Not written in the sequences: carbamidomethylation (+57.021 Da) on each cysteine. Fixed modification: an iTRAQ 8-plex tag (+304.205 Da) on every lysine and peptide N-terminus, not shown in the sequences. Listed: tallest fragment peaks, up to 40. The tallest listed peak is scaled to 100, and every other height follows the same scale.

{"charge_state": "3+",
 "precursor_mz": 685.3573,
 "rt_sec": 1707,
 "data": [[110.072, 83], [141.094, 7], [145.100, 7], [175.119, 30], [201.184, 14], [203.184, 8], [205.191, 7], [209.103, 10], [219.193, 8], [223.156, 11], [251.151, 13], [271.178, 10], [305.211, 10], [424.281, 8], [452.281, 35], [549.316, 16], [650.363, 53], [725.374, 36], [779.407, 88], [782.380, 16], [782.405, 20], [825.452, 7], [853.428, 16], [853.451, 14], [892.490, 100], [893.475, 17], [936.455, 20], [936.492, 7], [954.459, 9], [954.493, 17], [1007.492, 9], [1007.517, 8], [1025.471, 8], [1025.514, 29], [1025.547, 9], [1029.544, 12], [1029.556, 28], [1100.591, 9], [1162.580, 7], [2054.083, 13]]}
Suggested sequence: FTGDGATAHLETGGFIR (prob. 99%)
PTMs: only the fixed ones
Chemical formula: C84[13C]7H140N25[15N]O28
Theoretical neutral mass: 2053.0536 Da
Explained intensity: 75%
Cleavages seen: 11 of 16
Protein match: Choline dehydrogenase (CHDH, A0ABI7ZAN6)
Order not shown by the fragments: T2-D4, G13-I16
Identified fragments:
* 110.072 = Imm-H
* 175.119 = y1
* 209.103 = internal-AH
* 223.156 = internal-HL-CO
* 251.151 = internal-HL
* 271.178 = y2-NH3
* 305.211 = whole tag
* 424.281 = a1
* 452.281 = b1
* 549.316 = y5
* 650.363 = y6
* 725.374 = b4
* 779.407 = y7
* 782.405 = b5
* 853.428 = b6
* 892.490 = y8
* 954.493 = b7
* 1007.517 = b8-H2O
* 1025.514 = b8
* 1029.544 = y9
* 1100.591 = y10
* 1162.580 = b9

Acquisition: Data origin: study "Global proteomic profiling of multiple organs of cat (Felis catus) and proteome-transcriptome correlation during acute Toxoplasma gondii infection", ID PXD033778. The origin of the sample is Felis catus. Recorded for this sample: time: 7 days post-infection. Enzyme used for proteolysis: trypsin. Spectra were acquired on TripleTOF 5600.